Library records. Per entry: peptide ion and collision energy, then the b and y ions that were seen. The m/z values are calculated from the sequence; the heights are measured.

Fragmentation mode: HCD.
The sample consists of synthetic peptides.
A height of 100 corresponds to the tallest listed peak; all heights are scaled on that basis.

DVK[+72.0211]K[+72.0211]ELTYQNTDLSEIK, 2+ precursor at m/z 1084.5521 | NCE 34
415.219  100 [b(3)]
1311.643  72 [y(11)]
147.113  70 [y(1)]
1210.595  64 [y(10)]
1424.727  55 [y(12)]
1553.769  55 [y(13)]
476.271  54 [y(4)]
919.473  43 [y(8)]
589.356  39 [y(5)]
1047.532  33 [y(9)]
704.383  29 [y(6)]
615.335  26 [b(4)]
260.197  20 [y(2)]

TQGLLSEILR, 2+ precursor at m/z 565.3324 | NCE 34
900.551  100 [y(8)]
730.446  38 [y(6)]
617.362  32 [y(5)]
230.114  25 [b(2)]
287.135  19 [b(3)]
843.530  13 [y(7)]
175.119  12 [y(1)]
401.287  6 [y(3)]
530.330  5 [y(4)]
288.203  4 [y(2)]
400.219  3 [b(4)]
1028.610  2 [y(9)]
600.335  1 [b(6)]

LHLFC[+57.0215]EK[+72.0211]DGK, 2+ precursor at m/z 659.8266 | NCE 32
251.150  100 [b(2)]
364.234  25 [b(3)]
204.134  16 [y(2)]
519.277  13 [y(4)]
147.113  11 [y(1)]
648.320  6 [y(5)]
319.161  5 [y(3)]
586.774  2 [b(9) 2+]
400.692  2 [b(6) 2+]
671.333  1 [b(5)]
808.351  1 [y(6)]
404.679  1 [y(6) 2+]
534.755  1 [y(8) 2+]
1172.541  1 [b(9)]
1068.503  1 [y(8)]
511.303  1 [b(4)]